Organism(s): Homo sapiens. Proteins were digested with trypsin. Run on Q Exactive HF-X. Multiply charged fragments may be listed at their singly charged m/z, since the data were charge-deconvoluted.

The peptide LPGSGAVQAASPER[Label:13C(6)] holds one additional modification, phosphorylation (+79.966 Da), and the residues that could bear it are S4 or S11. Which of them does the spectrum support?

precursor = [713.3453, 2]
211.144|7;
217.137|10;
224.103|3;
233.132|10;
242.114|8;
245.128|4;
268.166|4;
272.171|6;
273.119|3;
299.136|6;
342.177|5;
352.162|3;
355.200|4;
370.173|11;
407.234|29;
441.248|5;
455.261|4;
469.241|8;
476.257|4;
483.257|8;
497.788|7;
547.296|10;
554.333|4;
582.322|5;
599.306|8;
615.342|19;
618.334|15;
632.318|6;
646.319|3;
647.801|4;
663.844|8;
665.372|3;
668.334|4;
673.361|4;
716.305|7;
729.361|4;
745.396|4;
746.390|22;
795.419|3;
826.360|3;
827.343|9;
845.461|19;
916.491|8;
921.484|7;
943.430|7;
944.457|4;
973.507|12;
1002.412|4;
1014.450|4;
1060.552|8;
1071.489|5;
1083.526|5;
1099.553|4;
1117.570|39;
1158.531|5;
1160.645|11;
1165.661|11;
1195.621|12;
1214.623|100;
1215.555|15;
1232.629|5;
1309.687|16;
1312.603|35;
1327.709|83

b6 at 483.257, y6 at 716.305 and y8 at 943.430 will fit S11 but will not fit S4. The modification is placed on S11, which gives LPGSGAVQAAS[Phospho]PER[Label:13C(6)].

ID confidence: 99%
Peaks accounted for: 1214.62 = y13-H3PO4; 1117.57 = y12-H3PO4; 1312.60 = y13; 407.23 = y3; 746.39 = y7-H3PO4; 845.46 = y8-H3PO4; 618.33 = y6-H3PO4; 1215.56 = y12; 973.51 = y10-H3PO4; 370.17 = internal PGSGA; 547.30 = y5-H3PO4; 827.34 = y7-NH3; 242.11 = internal PGS; 469.24 = internal PGSGAV; 916.49 = y9-H3PO4; 1060.55 = y11-H3PO4; 483.26 = b6; 211.14 = b2; 921.48 = b11-H3PO4; 943.43 = y8; 716.31 = y6; 299.14 = internal PGSG; 582.32 = b7; 1071.49 = y10; 1158.53 = y11; 554.33 = a7; 455.26 = a6; 1002.41 = b11-NH3; 355.20 = b4; 268.17 = b3; 1014.45 = y9; 647.80 = y13-H2O 2+; 476.26 = y4-H3PO4; 826.36 = y7-H2O; 273.12 = internal GSGA; 224.10 = internal PGS-H2O